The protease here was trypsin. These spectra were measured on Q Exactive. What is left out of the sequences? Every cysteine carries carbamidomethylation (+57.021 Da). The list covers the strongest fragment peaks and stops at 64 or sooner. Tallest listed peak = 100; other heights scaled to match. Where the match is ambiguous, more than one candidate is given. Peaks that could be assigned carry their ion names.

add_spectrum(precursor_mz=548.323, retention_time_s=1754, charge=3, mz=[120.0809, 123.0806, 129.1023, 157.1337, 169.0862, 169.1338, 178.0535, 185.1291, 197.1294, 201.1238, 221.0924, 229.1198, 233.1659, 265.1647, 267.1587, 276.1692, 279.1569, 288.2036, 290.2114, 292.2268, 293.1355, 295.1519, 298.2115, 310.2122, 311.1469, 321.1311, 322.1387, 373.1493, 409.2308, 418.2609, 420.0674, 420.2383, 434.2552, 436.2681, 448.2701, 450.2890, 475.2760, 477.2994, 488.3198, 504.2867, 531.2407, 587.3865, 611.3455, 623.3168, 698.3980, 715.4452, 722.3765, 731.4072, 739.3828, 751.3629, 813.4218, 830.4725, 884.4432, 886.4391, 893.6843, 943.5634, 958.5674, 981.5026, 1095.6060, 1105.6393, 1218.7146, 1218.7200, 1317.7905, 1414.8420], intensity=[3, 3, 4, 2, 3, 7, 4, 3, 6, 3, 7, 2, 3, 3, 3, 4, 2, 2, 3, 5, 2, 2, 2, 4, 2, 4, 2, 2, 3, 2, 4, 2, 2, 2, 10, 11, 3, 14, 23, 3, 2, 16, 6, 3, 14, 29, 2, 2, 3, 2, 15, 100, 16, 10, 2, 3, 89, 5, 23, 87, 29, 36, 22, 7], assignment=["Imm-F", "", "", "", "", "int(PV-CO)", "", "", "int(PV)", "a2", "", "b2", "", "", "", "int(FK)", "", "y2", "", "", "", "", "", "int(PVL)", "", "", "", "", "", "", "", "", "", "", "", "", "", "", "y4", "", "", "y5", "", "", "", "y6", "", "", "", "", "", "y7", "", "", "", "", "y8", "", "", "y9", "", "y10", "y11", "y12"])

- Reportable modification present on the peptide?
  Modifications to report: none.

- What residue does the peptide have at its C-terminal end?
  Arginine [R].

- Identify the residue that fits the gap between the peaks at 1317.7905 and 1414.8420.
  The observed gap, 97.0515, agrees with the residue mass of proline (P), 97.0528.

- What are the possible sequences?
  LDPVLFKDQVSILR, probability 0.99

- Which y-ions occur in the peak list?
  y2, y4, y5, y6, y7, y8, y9, y10, y11 and y12.

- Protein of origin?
  Exostosin-1 (EXT1, Q16394), residues 724 to 737.

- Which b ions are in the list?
  b2.